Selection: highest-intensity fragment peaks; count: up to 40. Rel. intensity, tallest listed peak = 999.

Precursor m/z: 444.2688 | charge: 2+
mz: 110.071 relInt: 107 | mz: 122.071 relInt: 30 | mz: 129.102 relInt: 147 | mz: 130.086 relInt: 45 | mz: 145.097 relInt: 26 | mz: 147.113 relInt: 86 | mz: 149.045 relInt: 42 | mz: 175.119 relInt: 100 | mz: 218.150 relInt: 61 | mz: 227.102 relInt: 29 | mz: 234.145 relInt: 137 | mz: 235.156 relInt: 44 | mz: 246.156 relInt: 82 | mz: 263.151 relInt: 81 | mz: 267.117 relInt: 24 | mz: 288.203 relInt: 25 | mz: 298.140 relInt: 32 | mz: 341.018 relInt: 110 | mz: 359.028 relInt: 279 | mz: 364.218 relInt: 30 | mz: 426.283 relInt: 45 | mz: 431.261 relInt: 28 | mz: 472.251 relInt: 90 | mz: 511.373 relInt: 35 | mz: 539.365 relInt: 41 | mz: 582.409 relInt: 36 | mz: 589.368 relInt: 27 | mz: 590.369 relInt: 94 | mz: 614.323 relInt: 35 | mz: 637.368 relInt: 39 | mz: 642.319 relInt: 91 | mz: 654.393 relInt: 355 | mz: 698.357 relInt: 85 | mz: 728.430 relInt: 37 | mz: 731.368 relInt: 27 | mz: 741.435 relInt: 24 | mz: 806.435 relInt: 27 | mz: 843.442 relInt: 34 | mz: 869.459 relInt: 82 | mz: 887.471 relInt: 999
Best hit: RVAVIDSK, very strong
PTMs: none
Chemical formula: C38H70N12O12
Calculated monoisotopic mass: 886.5236 Da
Precursor error: -0.6 ppm
Explained intensity: 25%
Bond coverage: 4 of 7
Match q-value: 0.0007
Measured neutral mass: 886.523 Da
Stretches of unproven order: R1-V4
Labelled peaks: [(129.102, "y1-H2O"), (130.086, "y1-NH3"), (147.113, "y1"), (234.145, "y2"), (426.283, "b4"), (511.373, "a5"), (539.365, "b5"), (637.368, "b6-NH3"), (654.393, "b6")]

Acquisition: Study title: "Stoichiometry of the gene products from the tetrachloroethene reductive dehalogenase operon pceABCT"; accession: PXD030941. Proteolysis was carried out with trypsin. Analysis was carried out on Orbitrap Exploris 480.